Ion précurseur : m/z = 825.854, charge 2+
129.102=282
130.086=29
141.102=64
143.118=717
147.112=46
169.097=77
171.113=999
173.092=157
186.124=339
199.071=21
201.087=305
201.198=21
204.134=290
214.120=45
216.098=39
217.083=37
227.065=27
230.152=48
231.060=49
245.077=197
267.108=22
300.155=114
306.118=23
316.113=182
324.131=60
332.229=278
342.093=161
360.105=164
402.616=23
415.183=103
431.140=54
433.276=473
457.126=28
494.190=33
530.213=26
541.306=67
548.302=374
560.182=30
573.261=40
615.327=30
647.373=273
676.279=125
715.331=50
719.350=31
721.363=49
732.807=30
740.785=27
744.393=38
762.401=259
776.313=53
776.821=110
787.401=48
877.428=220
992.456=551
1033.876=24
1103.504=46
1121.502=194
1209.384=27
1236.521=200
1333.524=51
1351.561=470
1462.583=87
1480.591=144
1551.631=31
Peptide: VAEDDEDDDVDTK[Carbamidomethyl]K
Confidence: fair
Peak identities:
y1+ +K	147.112
y2+ +K[Carbamidomethyl]	332.229
y3+ +T	433.276
y4+ +D	548.302
y5+ +V	647.373
y6+ +D	762.401
y7+ +D	877.428
y8+ +D	992.456
y9+ +E	1121.502
y10+ +D	1236.521
y11+ +D	1351.561
y11++	676.279
y12+ +E	1480.591
y13+ +A	1551.631
y13++	776.313
b2+ +VA	171.113
b3+ +E	300.155
b4+ +D	415.183
b5+ +D	530.213
y1-H2O+	129.102
y1-NH3+	130.086
y6-H2O+	744.393
y11-H2O+	1333.524
y12-H2O+	1462.583
a2+	143.118
int AE-CO	173.092
int DT-H2O	199.071
int AE	201.087
int DT	217.083
int ED-H2O	227.065
int DD	231.060
int ED	245.077
int AED	316.113
int EDD-H2O	342.093
int EDD	360.105
int AEDD	431.140

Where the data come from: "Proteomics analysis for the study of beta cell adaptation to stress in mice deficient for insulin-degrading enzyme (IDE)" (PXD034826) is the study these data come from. This one is from Mus musculus. Sample details: strain: NOD; material: pancreatic islets. Digestion protease: trypsin. The instrument in this experiment was timsTOF. The software merged each recognised isotope cluster into one peak at charge 1.